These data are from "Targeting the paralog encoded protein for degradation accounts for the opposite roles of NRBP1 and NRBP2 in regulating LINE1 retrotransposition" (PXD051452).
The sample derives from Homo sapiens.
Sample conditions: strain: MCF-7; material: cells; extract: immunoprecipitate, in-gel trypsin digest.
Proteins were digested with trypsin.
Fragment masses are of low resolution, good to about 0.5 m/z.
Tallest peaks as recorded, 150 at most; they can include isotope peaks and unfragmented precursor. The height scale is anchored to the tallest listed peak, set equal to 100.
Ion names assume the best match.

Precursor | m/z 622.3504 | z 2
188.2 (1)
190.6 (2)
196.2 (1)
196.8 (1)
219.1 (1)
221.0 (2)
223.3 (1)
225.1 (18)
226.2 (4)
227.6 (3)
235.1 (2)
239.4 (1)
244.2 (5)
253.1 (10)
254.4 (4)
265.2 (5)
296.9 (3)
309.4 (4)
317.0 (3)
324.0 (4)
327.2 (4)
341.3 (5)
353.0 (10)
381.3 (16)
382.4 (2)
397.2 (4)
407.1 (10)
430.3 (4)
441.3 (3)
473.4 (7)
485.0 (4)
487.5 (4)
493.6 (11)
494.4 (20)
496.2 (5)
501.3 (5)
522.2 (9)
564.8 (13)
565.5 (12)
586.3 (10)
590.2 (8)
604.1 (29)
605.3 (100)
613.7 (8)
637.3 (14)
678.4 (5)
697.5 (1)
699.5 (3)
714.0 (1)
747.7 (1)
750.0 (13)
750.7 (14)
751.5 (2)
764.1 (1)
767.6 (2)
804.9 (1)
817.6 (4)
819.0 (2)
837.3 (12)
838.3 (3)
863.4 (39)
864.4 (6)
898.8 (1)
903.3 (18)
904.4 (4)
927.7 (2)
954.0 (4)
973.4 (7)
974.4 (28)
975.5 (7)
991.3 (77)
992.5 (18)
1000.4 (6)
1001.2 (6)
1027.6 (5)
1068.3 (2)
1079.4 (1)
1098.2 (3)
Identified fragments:
225.1,a2
244.2,y2
253.1,b2
353.0,a3
381.3,b3
382.4,b3 isotope
407.1,y3
494.4,b4
496.2,y8²⁺
522.2,y4
590.2,b5-NH3
637.3,y5
750.0,y6
837.3,b7
838.3,b7 isotope
863.4,y7
864.4,y7 isotope
973.4,y8-H2O
974.4,y8-NH3
975.5,y8-NH3 isotope
991.3,y8
992.5,y8 isotope
1000.4,b8
Possible identities: {"[Delta:H(2)C(2)]-IIQLLDDYPK": "leaning, 70%"}